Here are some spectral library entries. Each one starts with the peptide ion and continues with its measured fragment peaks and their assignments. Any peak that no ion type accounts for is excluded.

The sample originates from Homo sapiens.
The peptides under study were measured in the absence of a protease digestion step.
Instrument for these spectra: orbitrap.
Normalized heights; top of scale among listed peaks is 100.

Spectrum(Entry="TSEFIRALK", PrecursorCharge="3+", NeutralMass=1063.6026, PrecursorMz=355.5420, mz_values=np.array([84.045, 84.081, 86.097, 102.056, 120.081, 129.103, 130.087, 147.113, 161.092, 171.077, 189.087, 244.172, 470.310, 487.337, 600.421, 747.490, 858.525, 876.526, 963.563]), intensity_values=np.array([29, 29, 100, 6, 30, 28, 26, 26, 26, 15, 40, 4, 4, 12, 28, 89, 28, 27, 53]), label=["E-H2O immonium", "K-NH3 immonium", "L/I immonium", "E immonium", "F immonium", "y1-H2O", "y1-NH3", "y1", "a2", "b2-H2O", "b2", "y4(2+)", "y4-NH3", "y4", "y5", "y6", "y7-H2O", "y7", "y8"])
Est. probability: 99%